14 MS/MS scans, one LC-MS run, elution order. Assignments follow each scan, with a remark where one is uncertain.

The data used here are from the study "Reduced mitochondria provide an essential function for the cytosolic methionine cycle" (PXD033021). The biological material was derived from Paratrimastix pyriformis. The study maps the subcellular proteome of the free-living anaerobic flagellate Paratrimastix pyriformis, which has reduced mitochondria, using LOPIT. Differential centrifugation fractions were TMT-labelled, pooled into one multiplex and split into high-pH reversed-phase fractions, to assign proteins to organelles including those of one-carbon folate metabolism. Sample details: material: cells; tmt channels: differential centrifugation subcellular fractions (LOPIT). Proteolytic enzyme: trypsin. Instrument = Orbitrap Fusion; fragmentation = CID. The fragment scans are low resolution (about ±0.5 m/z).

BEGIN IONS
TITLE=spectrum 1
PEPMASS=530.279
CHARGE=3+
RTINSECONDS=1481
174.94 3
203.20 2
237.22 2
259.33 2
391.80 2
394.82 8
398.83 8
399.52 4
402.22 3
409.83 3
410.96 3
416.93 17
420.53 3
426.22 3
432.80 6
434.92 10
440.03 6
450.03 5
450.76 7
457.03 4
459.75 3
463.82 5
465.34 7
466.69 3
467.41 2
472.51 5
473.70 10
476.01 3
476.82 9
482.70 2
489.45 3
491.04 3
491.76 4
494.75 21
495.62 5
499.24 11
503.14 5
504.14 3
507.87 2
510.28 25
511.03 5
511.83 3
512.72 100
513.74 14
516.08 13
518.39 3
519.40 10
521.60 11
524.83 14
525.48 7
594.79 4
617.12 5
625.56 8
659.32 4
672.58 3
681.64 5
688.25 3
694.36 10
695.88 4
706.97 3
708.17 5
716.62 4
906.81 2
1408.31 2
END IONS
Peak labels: none made
Peptide matches: no confident match

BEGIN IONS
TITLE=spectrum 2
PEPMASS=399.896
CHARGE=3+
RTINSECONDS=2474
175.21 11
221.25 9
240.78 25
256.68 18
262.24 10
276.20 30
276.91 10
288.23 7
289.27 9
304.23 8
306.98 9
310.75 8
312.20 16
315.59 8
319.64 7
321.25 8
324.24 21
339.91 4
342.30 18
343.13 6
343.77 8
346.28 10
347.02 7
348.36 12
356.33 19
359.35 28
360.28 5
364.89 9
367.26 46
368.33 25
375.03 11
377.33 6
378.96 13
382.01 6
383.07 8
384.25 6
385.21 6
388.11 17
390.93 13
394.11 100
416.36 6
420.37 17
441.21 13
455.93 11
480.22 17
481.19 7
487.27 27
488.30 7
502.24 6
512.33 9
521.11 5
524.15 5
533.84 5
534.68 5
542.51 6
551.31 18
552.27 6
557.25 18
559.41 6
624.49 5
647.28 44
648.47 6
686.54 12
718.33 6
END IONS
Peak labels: none made
Peptide matches: unassigned

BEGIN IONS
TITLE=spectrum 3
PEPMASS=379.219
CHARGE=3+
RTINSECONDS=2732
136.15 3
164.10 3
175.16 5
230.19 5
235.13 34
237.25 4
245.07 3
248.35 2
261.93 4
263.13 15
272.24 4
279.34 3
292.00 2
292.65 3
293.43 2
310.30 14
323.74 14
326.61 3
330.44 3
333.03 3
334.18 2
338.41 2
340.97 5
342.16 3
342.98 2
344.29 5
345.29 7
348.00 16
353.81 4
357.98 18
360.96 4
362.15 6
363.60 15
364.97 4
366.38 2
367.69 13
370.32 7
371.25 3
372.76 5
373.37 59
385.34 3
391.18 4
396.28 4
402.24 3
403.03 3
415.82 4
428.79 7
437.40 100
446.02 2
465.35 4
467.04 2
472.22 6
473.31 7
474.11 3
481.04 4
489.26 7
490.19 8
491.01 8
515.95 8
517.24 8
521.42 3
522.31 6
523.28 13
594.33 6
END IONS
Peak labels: none made
Peptide matches: unassigned

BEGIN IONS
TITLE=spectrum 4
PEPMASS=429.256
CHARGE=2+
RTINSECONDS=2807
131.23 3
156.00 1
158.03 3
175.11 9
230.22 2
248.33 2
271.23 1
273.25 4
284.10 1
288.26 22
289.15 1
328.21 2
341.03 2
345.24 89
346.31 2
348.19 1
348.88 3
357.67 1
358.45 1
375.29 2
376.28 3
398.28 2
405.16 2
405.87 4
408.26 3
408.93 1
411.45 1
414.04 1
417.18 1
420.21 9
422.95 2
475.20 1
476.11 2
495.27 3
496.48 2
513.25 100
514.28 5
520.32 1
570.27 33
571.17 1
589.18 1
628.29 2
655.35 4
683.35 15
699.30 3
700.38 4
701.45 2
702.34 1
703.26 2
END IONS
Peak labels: none made
Peptide matches: no peptide assigned

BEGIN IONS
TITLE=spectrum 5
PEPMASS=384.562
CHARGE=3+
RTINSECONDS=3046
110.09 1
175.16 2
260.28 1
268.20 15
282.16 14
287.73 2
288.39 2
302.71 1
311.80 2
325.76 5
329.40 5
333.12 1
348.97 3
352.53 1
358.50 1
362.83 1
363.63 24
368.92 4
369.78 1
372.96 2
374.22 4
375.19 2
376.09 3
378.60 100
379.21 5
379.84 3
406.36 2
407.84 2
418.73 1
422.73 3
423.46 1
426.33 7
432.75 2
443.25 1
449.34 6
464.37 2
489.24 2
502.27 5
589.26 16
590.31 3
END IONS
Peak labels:
  175.16 y1
  502.27 y4
  589.26 y5
  363.63 y6^2
  329.40 b1
  426.33 b2
  282.16 b3^2
  325.76 b4^2
  432.75 b6^2
  378.60 precursor-H2O^3
  590.31 y5 iso1
Peptide matches: {"(+229.16)-VPHSDVIR": "75%"}

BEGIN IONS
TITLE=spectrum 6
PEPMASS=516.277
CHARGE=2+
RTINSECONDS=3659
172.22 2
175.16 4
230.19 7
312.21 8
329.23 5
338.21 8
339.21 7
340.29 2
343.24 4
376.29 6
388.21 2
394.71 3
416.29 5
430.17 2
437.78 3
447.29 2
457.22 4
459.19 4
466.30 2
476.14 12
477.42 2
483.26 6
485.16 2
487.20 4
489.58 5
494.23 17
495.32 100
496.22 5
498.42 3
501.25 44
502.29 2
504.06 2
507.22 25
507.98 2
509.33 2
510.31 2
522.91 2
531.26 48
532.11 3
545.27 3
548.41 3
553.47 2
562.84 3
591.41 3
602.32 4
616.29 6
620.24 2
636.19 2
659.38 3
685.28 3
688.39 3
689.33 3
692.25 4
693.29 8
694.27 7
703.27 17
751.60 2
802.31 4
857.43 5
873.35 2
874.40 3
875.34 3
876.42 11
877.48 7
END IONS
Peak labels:
  175.16 y1
  329.23 y3
  430.17 y4
  501.25 y5
  616.29 y6
  416.29 b1
  531.26 b2
  602.32 b3
  703.27 b4
  857.43 b6
  312.21 y3-NH3
  483.26 y5-H2O
  685.28 b4-H2O
  388.21 a1
  507.22 precursor-H2O^2
  502.29 y5 iso1
  532.11 b2 iso1
Peptide matches: {"(+229.16)-WDATPGR": "70%"}

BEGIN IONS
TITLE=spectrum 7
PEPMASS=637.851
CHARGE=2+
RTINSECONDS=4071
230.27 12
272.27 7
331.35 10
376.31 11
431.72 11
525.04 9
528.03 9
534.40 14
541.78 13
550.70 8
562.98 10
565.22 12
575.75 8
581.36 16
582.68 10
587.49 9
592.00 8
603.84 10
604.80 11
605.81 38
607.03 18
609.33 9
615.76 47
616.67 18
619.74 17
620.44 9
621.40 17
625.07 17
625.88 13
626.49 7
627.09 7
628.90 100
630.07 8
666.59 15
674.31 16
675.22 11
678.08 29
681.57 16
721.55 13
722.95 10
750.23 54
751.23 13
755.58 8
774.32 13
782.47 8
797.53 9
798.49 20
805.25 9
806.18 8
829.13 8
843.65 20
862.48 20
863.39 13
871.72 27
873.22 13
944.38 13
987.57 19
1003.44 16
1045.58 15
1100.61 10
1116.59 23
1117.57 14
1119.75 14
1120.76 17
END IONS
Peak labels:
  609.33 y5
  944.38 y8
  331.35 b1
  565.22 b3
  987.57 b7
  1100.61 b8
  628.90 precursor-H2O^2
Peptide matches: {"(+229.16)-TAYTYGTLR": "90%"}
Protein's organism: Paratrimastix pyriformis

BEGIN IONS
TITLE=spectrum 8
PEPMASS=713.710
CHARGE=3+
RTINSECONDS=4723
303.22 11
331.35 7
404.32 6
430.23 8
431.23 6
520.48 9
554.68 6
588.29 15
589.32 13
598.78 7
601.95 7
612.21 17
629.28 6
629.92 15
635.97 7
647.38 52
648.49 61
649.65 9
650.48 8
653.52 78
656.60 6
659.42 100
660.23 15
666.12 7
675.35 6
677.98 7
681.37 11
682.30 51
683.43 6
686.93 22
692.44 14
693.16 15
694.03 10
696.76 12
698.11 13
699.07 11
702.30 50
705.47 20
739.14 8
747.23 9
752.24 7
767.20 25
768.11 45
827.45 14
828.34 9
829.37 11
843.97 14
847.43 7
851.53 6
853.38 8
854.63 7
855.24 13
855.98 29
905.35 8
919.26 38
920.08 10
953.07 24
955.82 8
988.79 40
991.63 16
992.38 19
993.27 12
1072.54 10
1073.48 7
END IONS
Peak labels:
  303.22 y2
  647.38 y6
  847.43 y8
  1072.54 y11
  635.97 y13^2
  430.23 b2
  682.30 b11^2
  747.23 b12^2
  919.26 b16^2
  629.28 y6-H2O
  829.37 y8-H2O
  675.35 y14-H2O^2
  851.53 b5-H2O
  588.29 a3
  1073.48 y11 iso1
Peptide matches: {"(+229.16)-AEWRPVVPGAAEGTGEQR": "25%"}

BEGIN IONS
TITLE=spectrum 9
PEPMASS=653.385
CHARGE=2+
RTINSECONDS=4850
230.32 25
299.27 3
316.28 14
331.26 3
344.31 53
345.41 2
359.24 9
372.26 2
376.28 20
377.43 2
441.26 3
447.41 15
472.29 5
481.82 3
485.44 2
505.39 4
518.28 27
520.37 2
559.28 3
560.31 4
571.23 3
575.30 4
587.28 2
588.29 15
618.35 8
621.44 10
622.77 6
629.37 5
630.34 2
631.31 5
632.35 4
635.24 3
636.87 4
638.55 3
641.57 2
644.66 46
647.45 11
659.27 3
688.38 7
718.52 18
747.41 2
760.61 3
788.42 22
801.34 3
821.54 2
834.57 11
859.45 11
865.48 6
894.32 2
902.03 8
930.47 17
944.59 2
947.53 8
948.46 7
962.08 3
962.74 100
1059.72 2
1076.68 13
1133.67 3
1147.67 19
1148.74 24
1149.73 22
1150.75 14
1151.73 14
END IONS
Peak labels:
  376.28 y1
  447.41 y2
  518.28 y3
  647.45 y4
  718.52 y5
  865.48 y6
  962.74 y7
  481.82 y7^2
  344.31 b1
  441.26 b2
  588.29 b3
  659.27 b4
  788.42 b5
  859.45 b6
  930.47 b7
  359.24 y1-NH3
  629.37 y4-H2O
  944.59 y7-H2O
  571.23 b3-NH3
  316.28 a1
  560.31 a3
  644.66 precursor-H2O^2
  377.43 y1 iso1
Peptide matches: {"(+229.16)-NPFAEAAK(+229.16)": "90%"}
Protein's organism: Paratrimastix pyriformis

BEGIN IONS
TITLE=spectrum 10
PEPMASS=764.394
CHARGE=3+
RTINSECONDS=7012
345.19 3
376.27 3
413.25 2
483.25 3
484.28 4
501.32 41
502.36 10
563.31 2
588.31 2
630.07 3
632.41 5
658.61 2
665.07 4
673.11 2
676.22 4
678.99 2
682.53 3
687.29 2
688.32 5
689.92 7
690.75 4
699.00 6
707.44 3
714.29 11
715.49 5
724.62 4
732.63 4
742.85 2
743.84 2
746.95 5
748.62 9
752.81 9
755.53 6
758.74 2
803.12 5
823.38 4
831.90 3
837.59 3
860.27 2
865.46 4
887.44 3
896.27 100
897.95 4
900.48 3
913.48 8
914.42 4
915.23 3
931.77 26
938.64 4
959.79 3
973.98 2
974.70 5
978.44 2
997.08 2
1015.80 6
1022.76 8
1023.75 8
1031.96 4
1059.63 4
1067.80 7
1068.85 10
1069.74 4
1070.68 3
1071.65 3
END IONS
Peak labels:
  501.32 y5
  687.29 y7
  913.48 y9
  345.19 b1
  563.31 b3
  707.44 b5
  896.27 b15^2
  931.77 b16^2
  502.36 y5 iso1
  914.42 y9 iso1
Peptide matches: {"(+229.16)-DAFGSMASLLRPEADAPASR": "95%"}
Protein's organism: Paratrimastix pyriformis

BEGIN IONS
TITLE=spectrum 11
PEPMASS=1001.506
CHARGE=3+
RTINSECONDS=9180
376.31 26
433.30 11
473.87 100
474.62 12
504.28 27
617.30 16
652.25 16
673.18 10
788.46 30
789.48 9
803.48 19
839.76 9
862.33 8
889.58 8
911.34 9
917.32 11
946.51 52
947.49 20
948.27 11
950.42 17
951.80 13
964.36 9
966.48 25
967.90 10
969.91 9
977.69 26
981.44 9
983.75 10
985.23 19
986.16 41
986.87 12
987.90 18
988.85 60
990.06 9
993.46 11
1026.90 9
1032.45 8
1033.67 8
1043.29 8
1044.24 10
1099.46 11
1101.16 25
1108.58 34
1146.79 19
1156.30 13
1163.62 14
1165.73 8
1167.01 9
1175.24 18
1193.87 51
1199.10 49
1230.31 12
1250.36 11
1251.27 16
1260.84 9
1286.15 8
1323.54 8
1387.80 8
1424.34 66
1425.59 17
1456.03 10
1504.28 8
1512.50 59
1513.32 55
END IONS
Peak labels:
  376.31 y1
  433.30 y2
  504.28 y3
  617.30 y4
  803.48 y6
  950.42 y7
  1163.62 y9
  986.16 y15^2
  1165.73 y18^2
  1230.31 y19^2
  673.18 b5
  788.46 b6
  917.32 b7
  1032.45 b8
  1026.90 b16^2
  1193.87 b19^2
  1250.36 b20^2
  889.58 a7
  789.48 b6 iso1
Peptide matches: {"(+229.16)-GGSIEDEDRFLMMENVFGEIAGK(+229.16)": "99%"}
Protein's organism: Paratrimastix pyriformis

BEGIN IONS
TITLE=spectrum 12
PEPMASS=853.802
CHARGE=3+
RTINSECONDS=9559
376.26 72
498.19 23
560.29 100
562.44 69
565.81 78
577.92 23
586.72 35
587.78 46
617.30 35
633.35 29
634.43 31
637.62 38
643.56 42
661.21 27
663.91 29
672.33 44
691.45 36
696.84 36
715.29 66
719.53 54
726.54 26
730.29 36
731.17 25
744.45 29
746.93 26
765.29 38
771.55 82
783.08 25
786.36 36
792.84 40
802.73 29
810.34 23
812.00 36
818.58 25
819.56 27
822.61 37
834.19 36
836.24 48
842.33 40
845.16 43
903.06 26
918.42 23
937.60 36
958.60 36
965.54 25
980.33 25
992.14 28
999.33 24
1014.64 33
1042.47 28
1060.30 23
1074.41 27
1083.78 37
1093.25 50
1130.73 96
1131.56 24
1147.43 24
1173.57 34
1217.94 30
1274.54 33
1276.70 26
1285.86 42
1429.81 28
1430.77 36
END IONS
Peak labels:
  376.26 y1
  562.44 y2
  633.35 y3
  819.56 y5
  1130.73 y8
  999.33 y18^2
  719.53 b5
  586.72 b10^2
  1285.86 b11
  643.56 b11^2
  672.33 b12^2
  1429.81 b13
  715.29 b13^2
  577.92 b10-H2O^2
  634.43 b11-H2O^2
  1131.56 y8 iso1
Peptide matches: {"(+229.16)-YGLGVDPAGLLGSPDVADAWK(+229.16)": "98%"}
Protein's organism: Paratrimastix pyriformis

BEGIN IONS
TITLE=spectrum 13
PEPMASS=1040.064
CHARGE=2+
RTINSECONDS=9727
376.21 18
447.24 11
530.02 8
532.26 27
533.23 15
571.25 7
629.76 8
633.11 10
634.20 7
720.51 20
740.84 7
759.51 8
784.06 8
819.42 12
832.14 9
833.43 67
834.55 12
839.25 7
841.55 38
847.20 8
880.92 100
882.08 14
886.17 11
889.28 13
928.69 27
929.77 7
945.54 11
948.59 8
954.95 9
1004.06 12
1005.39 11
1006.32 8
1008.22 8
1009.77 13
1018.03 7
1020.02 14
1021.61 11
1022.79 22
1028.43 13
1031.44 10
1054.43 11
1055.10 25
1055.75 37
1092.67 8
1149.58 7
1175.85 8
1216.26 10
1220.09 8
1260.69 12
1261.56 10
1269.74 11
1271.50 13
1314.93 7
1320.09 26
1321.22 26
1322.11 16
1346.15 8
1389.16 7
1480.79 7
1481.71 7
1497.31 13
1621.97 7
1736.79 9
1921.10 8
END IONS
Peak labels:
  819.42 y7
  1021.61 y9
  1621.97 y15
  1736.79 y16
  571.25 b3
  945.54 b7
  1260.69 b10
  759.51 a5
  1261.56 b10 iso1
Peptide matches: {"(+229.16)-LDLSETGISDFSSLIPR": "50%"}

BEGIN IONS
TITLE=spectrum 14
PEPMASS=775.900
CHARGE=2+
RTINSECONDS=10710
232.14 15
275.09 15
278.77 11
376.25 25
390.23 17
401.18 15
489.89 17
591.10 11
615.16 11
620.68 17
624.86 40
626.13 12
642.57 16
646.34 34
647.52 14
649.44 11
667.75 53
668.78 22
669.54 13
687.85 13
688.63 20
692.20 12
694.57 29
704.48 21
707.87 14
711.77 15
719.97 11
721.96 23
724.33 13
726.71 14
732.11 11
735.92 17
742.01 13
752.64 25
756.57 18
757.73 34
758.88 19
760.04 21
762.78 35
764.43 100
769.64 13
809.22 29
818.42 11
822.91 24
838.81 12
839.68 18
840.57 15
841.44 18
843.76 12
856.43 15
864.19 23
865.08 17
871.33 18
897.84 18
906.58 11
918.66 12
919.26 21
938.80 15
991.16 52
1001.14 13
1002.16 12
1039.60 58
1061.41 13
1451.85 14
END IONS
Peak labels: none made
Peptide matches: no reliable match